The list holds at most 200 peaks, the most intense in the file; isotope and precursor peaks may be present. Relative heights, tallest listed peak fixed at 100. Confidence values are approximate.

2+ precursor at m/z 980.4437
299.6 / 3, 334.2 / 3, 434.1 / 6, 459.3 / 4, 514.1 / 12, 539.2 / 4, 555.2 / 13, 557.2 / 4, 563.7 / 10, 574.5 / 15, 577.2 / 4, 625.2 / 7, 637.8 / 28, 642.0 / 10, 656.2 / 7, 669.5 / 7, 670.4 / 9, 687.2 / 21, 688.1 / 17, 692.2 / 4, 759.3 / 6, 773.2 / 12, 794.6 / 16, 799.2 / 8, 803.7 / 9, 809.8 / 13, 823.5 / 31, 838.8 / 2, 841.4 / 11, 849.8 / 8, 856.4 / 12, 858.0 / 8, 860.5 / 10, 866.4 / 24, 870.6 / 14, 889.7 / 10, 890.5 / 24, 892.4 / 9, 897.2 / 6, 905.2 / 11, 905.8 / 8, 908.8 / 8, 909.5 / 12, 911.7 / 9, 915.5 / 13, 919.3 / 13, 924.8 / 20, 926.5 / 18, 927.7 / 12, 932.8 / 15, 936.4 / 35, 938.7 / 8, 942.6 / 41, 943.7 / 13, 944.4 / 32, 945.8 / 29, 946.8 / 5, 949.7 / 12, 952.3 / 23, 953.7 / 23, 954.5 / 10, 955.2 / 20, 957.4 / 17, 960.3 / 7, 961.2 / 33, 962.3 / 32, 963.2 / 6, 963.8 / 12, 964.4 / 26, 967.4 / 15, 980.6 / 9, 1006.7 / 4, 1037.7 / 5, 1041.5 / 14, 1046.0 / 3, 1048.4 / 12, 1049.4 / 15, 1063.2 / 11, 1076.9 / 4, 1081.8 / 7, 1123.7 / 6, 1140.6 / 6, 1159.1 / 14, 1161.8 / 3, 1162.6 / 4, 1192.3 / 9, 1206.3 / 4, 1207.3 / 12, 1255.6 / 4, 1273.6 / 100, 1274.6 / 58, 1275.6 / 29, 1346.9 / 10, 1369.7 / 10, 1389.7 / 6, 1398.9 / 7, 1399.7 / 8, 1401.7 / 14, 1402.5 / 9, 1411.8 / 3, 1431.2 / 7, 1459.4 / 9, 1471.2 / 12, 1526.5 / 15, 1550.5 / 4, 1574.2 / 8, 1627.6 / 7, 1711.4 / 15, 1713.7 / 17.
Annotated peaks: 434.1 = y4+; 692.2 = y6+ +EE; 919.3 = y8+ +VQ; 1048.4 = y9+ +E; 1273.6 = y12+ +PGA; 1401.7 = y13+ +Q; 794.6 = y15++ +GE; 866.4 = y17++ +SG; 687.2 = b7+; 841.4 = b9+ +PG; 1041.5 = b11+ +AE; 1140.6 = b12+ +V; 1526.5 = b15+ +QEE; 1255.6 = y12-H2O+; 1627.6 = y16-NH3+; 1713.7 = y17-H2O+; 670.4 = b7-NH3+; 1123.7 = b12-NH3+; 1274.6 = y12+ 13C; 1402.5 = y13+ 13C
Peptide call: DISGGEQPGAEVQEESAEK (99%)
Molecular formula: C79H126N22O36; Explained intensity: 25%; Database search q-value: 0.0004; Protein's organism: Ceratopteris richardii; Measured neutral mass: 1958.873 Da

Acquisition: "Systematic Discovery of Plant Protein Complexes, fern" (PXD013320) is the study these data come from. Sample species: Ceratopteris richardii. Sample conditions: run type: fraction series; material: frond extract; extract: native extract, size exclusion chromatography. The digesting enzyme was trypsin. Instrument for these spectra: Orbitrap Fusion. Fragment tolerance: 0.5 m/z.